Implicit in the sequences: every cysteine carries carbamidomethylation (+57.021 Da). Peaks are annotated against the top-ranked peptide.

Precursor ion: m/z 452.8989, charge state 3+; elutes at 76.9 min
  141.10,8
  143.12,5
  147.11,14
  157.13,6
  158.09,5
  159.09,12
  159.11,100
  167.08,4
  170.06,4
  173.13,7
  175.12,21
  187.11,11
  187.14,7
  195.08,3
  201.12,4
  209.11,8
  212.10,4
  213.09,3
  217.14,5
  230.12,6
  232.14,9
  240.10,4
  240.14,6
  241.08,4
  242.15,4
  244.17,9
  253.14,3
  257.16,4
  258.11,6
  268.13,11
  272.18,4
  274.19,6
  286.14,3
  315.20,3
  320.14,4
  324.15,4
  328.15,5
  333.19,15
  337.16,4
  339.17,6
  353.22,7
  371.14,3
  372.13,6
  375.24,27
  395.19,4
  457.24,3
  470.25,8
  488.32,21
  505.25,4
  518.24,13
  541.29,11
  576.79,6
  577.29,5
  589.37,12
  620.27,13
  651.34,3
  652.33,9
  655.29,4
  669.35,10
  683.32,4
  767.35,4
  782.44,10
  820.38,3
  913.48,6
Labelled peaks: 147.11 -> y1 | 159.09 -> imm. W | 159.11 -> a2 | 187.11 -> b2 | 209.11 -> internal-AH | 230.12 -> internal-QE-CO | 240.10 -> internal-QE-H2O | 242.15 -> internal-LQ | 258.11 -> internal-QE | 324.15 -> internal-HW | 333.19 -> y2 | 337.16 -> internal-QAH | 395.19 -> internal-AHW | 470.25 -> y3 | 541.29 -> y4 | 576.79 -> y9-H2O++ | 577.29 -> y9-NH3++ | 652.33 -> y5-NH3 | 669.35 -> y5 | 782.44 -> y6 | 913.48 -> y7
Candidates, best first:
1) SVQEMLQAHWK (confidence 99%)
Elemental formula: C60H93N17O17S; Error: +6.8 ppm; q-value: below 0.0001; Order not fixed by the main ion series: S1-V2, Q3-E4
Looks chimeric with: KFNDDFTLTVR, charge 3, m/z 452.57; its peaks: 175.12 -> y1 | 274.19 -> y2 | 375.24 -> y3 | 488.32 -> y4 | 505.25 -> b4 | 589.37 -> y5 | 620.27 -> b5 | 767.35 -> b6

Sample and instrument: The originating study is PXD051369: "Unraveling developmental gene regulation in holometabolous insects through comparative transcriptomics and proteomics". The biological material was derived from Bombyx mori. Experimental condition: material: whole animal; time: egg, freshly laid (white); stage: egg. Digestion of the proteins employed trypsin. The measurements used Orbitrap Exploris 480 as the mass spectrometer and HCD for fragmentation.